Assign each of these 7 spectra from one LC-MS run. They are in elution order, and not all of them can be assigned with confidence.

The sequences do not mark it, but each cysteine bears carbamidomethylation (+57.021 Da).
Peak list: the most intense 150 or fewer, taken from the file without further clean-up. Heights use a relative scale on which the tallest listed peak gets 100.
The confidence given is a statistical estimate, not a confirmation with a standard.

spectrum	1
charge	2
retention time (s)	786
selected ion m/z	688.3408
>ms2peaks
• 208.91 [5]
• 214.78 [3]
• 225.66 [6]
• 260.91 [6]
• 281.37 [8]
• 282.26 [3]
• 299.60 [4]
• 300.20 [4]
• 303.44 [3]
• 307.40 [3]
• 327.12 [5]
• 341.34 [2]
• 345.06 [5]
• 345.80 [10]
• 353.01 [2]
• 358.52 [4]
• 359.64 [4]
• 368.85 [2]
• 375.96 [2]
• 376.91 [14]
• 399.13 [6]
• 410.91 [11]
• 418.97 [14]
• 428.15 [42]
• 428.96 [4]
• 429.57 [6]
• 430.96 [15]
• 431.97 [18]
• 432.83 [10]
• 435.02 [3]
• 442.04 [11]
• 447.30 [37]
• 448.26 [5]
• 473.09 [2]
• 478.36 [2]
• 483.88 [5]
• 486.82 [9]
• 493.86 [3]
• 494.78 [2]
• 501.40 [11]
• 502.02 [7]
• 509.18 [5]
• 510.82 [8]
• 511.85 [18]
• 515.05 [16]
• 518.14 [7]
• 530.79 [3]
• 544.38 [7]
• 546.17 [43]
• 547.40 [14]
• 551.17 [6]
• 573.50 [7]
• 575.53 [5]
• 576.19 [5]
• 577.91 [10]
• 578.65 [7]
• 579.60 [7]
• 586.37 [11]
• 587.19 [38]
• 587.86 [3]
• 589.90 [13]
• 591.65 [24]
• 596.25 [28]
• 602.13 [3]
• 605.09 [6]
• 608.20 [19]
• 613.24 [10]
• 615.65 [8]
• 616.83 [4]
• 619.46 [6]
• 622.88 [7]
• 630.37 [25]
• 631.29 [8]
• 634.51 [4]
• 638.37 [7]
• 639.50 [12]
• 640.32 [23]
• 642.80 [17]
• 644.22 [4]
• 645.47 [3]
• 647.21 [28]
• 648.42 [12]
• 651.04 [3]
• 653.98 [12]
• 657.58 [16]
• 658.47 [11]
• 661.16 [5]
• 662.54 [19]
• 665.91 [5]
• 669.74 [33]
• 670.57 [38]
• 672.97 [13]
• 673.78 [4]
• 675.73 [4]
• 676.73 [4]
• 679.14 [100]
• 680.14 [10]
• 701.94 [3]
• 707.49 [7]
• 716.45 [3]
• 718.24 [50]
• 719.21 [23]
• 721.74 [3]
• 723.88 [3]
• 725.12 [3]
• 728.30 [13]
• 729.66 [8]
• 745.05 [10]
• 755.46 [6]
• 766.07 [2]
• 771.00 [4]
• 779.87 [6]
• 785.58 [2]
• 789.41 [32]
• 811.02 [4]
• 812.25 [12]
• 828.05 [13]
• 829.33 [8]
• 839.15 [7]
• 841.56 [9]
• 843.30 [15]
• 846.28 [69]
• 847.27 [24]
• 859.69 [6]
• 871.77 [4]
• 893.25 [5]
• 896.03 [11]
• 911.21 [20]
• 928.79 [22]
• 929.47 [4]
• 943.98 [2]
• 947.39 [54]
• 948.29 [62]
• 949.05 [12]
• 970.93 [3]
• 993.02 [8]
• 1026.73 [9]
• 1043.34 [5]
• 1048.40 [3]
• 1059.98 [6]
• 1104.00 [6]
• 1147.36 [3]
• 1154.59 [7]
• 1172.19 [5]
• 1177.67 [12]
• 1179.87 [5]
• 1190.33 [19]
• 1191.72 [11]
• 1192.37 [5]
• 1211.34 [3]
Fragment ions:
447.30,y4
546.17,y5
647.21,y6
718.24,y7
789.41,y8
846.28,y9
947.39,y10
1190.33,y12
428.15,b4
728.30,b8
929.47,y10-H2O
812.25,b9-NH3
679.14,parent-H2O++
428.96,b4 isotope
448.26,y4 isotope
719.21,y7 isotope
847.27,y9 isotope
Leading candidate: LANETGAATVNEGK at M+1 (possible); alternatively LANETGAATVN(deam)EGK (unlikely); alternatively LAN(deam)ETGAATVNEGK (unlikely)

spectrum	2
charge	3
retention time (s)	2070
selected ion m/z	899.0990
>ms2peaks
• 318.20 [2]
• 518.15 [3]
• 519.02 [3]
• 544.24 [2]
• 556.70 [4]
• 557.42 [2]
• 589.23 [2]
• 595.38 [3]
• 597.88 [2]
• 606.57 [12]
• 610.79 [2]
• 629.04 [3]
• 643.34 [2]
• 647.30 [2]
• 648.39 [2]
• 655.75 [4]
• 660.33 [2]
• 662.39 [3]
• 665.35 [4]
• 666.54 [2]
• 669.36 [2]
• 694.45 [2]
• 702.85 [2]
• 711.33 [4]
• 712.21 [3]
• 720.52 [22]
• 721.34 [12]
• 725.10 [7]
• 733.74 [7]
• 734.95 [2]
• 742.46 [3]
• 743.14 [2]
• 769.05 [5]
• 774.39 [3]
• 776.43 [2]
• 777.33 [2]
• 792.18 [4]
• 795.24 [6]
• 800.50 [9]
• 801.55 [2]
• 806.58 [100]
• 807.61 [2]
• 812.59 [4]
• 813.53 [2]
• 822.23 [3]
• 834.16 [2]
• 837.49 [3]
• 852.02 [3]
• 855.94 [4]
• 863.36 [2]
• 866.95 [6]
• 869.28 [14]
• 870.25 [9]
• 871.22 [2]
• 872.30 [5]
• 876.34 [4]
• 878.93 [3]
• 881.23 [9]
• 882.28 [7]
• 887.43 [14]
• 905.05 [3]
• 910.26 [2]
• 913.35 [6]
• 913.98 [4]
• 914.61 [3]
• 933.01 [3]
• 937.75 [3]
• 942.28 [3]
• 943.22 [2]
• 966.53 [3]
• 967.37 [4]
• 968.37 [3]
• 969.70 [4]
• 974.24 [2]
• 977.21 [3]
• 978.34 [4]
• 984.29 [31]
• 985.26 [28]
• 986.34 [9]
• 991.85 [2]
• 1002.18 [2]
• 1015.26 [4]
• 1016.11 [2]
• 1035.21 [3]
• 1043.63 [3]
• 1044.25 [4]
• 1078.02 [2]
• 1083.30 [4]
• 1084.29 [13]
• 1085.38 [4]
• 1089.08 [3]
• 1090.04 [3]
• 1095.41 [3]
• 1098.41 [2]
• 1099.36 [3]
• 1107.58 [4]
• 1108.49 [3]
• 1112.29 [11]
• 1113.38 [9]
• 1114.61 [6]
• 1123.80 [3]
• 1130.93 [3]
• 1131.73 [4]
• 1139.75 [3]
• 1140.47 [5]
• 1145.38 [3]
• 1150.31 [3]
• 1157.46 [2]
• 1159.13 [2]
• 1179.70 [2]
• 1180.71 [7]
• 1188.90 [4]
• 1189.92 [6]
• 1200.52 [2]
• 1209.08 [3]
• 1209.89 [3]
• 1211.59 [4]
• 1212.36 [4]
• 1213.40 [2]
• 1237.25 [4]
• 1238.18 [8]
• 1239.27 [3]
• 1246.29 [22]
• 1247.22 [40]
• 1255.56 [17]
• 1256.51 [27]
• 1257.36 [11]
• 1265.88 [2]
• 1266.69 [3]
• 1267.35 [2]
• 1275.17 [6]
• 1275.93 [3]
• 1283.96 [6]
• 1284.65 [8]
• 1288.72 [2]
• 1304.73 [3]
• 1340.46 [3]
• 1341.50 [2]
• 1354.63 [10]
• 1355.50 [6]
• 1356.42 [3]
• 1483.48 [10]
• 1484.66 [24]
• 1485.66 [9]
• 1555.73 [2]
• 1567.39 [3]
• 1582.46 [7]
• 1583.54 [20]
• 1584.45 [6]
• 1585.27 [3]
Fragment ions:
518.15,y5
869.28,y8
984.29,y9
1112.29,y10
1340.46,y12
720.52,y13++
822.23,b7
1084.29,b9
1256.51,b11
1583.54,b14
1246.29,b22++
806.58,y15++ or y22+++
870.25,y8 isotope
1085.38,b9 isotope
1257.36,b11 isotope
1341.50,y12 isotope
1584.45,b14 isotope
Leading candidate: YDTTQGRFN(deam)GDVEVKDGFFTVNGK (probable)

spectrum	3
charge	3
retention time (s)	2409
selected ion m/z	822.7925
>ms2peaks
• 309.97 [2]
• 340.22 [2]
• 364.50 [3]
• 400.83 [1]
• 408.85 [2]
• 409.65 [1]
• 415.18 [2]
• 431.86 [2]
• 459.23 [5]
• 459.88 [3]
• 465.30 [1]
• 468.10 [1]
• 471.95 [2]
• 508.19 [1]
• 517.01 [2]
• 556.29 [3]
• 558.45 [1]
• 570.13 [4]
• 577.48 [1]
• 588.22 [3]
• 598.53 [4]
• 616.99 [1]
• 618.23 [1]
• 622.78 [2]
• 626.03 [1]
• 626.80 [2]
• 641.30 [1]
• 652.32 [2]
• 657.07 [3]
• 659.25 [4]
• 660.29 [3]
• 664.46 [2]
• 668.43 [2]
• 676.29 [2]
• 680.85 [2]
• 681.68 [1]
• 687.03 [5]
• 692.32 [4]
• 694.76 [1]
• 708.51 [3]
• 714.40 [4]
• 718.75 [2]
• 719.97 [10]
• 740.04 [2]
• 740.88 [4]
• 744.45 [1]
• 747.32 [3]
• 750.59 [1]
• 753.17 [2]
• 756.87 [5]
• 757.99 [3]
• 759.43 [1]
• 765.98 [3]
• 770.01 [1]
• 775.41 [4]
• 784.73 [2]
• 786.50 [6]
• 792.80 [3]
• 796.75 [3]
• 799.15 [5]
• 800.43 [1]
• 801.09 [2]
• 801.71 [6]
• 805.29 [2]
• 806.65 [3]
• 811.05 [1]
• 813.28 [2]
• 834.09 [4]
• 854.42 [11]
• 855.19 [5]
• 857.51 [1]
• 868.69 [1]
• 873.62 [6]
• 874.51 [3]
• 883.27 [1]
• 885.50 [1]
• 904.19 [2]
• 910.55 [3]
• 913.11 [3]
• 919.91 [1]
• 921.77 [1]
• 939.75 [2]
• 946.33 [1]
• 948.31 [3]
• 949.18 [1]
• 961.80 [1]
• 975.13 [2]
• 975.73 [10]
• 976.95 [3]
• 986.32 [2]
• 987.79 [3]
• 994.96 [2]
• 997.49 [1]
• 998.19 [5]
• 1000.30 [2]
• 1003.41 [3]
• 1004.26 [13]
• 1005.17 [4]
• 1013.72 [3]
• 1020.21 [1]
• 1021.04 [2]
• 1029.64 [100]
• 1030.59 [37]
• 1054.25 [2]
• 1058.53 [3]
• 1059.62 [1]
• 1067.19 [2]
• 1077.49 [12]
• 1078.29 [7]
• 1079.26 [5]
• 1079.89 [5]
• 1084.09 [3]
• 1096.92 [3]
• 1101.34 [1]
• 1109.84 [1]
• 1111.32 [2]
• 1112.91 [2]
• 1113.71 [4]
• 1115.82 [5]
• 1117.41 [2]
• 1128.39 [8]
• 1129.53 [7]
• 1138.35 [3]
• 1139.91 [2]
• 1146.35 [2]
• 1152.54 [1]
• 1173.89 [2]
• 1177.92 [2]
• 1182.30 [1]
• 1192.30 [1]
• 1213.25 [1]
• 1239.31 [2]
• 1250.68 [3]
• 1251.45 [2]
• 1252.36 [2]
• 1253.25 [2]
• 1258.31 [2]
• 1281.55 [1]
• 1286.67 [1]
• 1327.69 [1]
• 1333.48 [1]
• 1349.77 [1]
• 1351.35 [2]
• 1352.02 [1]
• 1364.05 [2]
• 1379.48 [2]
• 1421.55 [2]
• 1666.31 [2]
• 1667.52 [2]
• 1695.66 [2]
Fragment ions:
459.23,y4
873.62,y8
1115.82,y10
834.09,y15++
975.13,y18++
1077.49,y20++
854.42,b17++
1004.26,b20++
719.97,y13-H2O++
874.51,y8 isotope
Leading candidate: AAVAFGPGKPLEIVEIDVAEPKSK at M+1 (confident)

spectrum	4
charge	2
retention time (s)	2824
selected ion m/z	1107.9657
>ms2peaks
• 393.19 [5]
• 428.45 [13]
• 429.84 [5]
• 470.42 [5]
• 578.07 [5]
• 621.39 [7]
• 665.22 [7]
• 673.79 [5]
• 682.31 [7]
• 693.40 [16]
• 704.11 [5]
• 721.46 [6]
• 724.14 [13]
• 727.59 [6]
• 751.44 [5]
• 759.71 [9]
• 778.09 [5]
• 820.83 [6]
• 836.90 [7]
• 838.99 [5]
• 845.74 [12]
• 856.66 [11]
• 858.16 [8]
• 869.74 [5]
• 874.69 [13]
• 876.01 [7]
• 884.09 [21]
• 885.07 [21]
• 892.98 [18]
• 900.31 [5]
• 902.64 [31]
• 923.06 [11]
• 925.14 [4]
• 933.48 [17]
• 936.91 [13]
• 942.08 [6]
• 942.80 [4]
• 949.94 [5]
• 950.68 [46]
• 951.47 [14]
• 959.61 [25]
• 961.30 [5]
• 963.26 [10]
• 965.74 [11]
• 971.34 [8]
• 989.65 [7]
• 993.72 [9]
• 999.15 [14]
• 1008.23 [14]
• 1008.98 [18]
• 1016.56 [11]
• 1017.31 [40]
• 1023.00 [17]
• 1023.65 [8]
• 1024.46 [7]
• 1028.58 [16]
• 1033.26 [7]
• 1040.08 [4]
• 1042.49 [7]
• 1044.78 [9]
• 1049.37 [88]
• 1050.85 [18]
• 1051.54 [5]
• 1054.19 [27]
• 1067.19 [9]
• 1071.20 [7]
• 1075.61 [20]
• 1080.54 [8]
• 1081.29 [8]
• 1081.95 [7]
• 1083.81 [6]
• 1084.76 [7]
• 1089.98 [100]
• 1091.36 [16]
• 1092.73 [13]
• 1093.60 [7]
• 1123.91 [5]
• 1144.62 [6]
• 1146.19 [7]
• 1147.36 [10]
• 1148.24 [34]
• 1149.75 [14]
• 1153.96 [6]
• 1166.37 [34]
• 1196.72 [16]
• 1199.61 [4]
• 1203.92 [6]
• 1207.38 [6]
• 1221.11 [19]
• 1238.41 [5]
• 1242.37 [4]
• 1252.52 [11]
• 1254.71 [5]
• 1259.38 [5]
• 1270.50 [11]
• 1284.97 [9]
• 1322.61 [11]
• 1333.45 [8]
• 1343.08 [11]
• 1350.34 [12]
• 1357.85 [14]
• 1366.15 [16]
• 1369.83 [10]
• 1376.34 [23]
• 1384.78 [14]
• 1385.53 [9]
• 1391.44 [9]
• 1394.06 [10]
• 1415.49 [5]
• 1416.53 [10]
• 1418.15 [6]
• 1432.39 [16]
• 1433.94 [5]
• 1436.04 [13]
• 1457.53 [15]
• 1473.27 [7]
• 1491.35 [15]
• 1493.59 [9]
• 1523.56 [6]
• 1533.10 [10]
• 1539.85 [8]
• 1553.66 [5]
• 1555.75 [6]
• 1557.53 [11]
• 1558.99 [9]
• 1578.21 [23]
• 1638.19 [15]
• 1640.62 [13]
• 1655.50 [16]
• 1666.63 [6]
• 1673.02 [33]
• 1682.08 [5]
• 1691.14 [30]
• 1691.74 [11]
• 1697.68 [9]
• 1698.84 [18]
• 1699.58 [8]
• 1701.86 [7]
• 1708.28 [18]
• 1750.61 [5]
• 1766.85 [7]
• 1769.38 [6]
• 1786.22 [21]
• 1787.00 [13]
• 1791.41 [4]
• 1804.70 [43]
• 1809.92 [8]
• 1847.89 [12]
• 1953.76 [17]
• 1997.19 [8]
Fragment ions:
724.14,y6
1049.37,y9
1322.61,y12
1493.59,y14
1953.76,y20
578.07,b7
892.98,b11
1166.37,b14
1376.34,b16
1491.35,b17
1804.70,b20
1147.36,y10-NH3
704.11,b9-H2O
876.01,b11-NH3
1033.26,b13-H2O
1148.24,b14-H2O
1473.27,b17-H2O
Leading candidate: M(ox)GGSGN(deam)GGSGNTGDPLDSILNDY (likely)

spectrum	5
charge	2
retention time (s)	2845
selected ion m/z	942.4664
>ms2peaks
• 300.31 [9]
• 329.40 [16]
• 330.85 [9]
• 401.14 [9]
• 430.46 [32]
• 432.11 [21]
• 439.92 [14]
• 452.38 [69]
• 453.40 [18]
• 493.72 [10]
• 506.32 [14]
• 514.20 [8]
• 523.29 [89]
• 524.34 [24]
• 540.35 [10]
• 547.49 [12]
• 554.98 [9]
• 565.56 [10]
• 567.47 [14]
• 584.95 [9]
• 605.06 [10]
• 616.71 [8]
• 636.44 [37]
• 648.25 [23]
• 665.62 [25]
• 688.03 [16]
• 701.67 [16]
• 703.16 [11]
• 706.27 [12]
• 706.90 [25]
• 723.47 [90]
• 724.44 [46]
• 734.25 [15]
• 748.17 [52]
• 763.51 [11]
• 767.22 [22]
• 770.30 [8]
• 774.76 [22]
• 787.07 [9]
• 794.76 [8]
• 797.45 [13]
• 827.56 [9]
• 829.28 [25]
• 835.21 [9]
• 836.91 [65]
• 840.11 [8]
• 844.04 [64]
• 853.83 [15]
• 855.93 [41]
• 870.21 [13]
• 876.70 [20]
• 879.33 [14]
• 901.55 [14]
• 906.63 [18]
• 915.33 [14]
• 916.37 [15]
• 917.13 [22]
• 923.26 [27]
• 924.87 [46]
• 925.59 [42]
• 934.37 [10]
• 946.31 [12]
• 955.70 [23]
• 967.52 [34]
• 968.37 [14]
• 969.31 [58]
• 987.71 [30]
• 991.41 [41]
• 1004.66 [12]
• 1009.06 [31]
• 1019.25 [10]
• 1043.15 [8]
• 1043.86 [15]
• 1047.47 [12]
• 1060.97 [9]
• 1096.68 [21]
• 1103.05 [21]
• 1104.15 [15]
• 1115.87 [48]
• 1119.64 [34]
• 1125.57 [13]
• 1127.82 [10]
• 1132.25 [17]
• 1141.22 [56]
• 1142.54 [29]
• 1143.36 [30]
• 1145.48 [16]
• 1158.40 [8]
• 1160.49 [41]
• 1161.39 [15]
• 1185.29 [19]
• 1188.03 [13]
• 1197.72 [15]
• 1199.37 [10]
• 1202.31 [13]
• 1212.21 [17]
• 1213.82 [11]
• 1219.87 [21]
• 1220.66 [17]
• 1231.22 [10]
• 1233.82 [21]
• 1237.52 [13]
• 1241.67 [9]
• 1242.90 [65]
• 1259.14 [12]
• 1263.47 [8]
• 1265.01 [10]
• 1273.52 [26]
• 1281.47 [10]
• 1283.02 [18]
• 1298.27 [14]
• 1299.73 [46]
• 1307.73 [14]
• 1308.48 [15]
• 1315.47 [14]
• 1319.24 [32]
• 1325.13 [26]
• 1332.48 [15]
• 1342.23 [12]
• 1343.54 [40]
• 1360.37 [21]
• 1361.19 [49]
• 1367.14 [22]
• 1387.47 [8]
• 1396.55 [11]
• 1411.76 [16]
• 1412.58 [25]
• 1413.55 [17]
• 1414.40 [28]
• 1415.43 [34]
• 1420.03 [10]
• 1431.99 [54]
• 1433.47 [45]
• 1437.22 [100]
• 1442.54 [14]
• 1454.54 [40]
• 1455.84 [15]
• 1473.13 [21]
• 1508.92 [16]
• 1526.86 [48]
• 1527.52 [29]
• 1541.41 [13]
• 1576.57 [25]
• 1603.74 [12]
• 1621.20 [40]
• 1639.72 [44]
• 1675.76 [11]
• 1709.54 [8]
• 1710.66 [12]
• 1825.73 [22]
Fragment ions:
452.38,y3
523.29,y4
636.44,y5
723.47,y6
967.52,y8
1096.68,y9
1411.76,y12
1526.86,y13
916.37,b9
1047.47,b10
1160.49,b11
1431.99,b14
506.32,y4-NH3
567.47,b6-H2O
770.30,b8-NH3
329.40,a4
453.40,y3 isotope
524.34,y4 isotope
724.44,y6 isotope
968.37,y8 isotope
1161.39,b11 isotope
Leading candidate: VTGVDLSDEMLSLAYNR at M+1 (confident)

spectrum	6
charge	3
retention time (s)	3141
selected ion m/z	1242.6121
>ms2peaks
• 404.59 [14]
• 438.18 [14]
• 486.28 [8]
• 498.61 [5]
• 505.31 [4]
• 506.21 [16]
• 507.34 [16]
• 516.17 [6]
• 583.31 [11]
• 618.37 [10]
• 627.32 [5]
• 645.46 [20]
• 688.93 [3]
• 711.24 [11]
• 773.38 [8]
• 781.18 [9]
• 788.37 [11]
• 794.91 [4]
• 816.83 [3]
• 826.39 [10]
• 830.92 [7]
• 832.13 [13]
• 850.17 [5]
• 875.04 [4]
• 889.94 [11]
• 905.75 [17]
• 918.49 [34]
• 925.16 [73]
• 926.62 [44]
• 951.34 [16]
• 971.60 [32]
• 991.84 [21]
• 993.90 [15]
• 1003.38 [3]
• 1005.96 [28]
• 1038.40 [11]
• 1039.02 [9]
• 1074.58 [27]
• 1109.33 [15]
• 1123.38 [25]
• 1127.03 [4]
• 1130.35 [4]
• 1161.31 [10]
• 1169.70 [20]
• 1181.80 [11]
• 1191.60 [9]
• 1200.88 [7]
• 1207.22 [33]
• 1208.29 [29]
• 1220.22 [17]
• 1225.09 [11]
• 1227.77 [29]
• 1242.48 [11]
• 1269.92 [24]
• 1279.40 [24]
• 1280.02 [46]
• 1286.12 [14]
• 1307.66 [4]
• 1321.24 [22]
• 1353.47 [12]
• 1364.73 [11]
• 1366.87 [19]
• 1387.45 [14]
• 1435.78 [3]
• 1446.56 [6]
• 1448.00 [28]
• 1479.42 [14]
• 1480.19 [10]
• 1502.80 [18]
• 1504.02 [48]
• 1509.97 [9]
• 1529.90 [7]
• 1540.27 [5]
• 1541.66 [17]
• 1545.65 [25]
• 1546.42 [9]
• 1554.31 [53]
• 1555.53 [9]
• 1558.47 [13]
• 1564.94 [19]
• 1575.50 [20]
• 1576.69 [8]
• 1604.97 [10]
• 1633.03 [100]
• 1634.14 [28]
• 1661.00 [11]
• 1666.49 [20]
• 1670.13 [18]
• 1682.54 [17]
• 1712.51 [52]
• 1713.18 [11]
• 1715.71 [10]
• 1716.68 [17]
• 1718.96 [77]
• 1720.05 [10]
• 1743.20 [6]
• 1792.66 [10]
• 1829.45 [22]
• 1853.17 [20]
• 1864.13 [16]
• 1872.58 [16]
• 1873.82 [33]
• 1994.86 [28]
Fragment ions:
688.93,y6
826.39,y7
925.16,y8
1038.40,y9
1307.66,y12
1364.73,y13
1575.50,y15
788.37,y15++
816.83,y16++
926.62,y18++
991.84,y19++
1123.38,y21++
1448.00,y26++
1604.97,y29++
1712.51,y32++
516.17,b6
830.92,b9
1479.42,b14
1872.58,b17
1554.31,b30++
1661.00,b32++
1718.96,b33++
1220.22,b12-NH3
618.37,y18+++ or y5
1576.69,y15 isotope
Leading candidate: KATSAGEGENYEEITYEGYGPNGVAVLVHALTDNR at M+1 (probable); alternatively KATSAGEGEN(deam)YEEITYEGYGPNGVAVLVHALTDNR (unlikely)
The extra dalton could be deamidation or an isotope peak.

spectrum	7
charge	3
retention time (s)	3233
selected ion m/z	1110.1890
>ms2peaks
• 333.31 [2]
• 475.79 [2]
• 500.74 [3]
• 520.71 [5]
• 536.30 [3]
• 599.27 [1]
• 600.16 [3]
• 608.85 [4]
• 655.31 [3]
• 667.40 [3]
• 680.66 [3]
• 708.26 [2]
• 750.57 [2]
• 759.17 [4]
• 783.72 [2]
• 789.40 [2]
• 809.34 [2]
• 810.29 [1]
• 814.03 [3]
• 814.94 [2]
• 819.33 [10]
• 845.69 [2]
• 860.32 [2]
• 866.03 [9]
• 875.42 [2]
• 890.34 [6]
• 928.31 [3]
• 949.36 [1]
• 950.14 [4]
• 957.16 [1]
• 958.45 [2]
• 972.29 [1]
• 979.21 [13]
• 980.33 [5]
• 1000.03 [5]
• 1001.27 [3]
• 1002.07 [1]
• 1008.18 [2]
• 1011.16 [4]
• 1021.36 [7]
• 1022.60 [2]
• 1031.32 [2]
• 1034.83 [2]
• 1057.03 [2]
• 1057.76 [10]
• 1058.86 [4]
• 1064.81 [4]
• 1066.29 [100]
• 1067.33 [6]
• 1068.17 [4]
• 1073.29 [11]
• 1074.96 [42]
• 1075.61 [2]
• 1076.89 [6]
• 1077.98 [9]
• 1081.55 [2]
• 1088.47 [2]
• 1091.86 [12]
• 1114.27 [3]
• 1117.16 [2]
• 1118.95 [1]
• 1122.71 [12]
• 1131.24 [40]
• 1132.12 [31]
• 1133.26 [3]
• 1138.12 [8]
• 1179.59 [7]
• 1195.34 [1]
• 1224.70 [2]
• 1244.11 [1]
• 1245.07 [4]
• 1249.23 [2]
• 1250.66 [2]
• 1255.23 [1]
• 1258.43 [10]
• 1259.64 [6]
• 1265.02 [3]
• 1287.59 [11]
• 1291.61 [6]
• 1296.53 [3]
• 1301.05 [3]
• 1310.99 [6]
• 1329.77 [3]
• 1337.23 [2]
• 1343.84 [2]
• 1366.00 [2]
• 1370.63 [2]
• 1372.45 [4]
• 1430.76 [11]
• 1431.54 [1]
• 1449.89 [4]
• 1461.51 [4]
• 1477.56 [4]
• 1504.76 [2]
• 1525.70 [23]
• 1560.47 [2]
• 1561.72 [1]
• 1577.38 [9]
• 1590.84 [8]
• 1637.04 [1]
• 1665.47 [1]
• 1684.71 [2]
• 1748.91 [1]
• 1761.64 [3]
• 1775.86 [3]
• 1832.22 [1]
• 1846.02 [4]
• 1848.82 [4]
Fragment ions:
809.34,y7
1066.29,y9
1179.59,y10
819.33,y15++
1430.76,b13
1577.38,b14
789.40,b14++
1074.96,b20++
1131.24,b21++
1525.70,b28++
1122.71,b21-H2O++
810.29,y7 isotope
1067.33,y9 isotope
Leading candidate: DVDGFHPMNVGNFFLGNESALPCTPYGIMK at M+1 (probable)

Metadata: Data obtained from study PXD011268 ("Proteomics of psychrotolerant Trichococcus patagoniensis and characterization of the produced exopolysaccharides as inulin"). Organism of origin: Trichococcus patagoniensis. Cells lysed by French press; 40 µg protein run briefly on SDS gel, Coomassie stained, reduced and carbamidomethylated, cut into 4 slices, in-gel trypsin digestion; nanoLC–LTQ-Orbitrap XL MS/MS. Recorded for this sample: strain: DSM 18806T; material: cells; treatment: growth at 30 °C; extract: French press lysate, in-gel tryptic digest; fraction: gel slice c. The enzyme used for digestion was trypsin. Ion dissociation was performed by CID. Fragment masses are of low resolution, good to about 0.5 m/z.